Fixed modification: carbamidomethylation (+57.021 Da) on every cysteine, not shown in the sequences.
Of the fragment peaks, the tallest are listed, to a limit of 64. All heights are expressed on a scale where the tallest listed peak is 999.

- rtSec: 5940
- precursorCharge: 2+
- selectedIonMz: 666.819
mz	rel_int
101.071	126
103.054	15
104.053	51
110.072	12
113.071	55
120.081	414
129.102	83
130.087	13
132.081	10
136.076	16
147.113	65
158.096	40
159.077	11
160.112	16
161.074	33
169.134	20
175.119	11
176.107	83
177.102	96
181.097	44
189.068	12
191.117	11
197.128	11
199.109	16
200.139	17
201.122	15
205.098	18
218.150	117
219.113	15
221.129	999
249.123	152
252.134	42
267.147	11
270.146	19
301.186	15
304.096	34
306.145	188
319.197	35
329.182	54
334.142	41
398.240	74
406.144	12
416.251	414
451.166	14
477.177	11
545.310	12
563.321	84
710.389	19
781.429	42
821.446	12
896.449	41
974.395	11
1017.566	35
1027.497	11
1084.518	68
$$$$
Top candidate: TFGMDAFFPTAK (prob. 99%)
Mods: none
Theoretical neutral mass: 1331.6220 Da
Bonds covered: 10 of 11
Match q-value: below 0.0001
Observed mass: 1331.623 Da
Order not fixed by the main ion series: T1-F2
Peak annotations: a2 = 221.129 | immonium F = 120.081 | y4 = 416.251 | b3 = 306.145 | b2 = 249.123 | y2 = 218.150 | int FG-CO = 177.102 | y5 = 563.321 | y1-H2O = 129.102 | y4-H2O = 398.240 | y10 = 1084.518 | y1 = 147.113 | immonium M = 104.053 | int PT-H2O = 181.097 | int PTA-H2O = 252.134 | y7 = 781.429 | int DAF = 334.142 | y8 = 896.449 | y3 = 319.197 | int GMD = 304.096 | int GM-CO = 161.074 | y6 = 710.389 | int PTA = 270.146 | int FG = 205.098 | y2-H2O = 200.139 | int PT = 199.109 | int AF = 219.113 | y2-NH3 = 201.122 | y3-H2O = 301.186 | int FGMD = 451.166 | y1-NH3 = 130.087 | int GM = 189.068 | y5-H2O = 545.310 | y9 = 1027.497 | int AF-CO = 191.117

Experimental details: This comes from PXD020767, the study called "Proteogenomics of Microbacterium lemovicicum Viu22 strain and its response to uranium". Sample source (organism): Microbacterium sp. LEw-1055. The sample: strain: Viu22. The digestion used trypsin. The mass spectrometer used for acquisition was Q Exactive HF.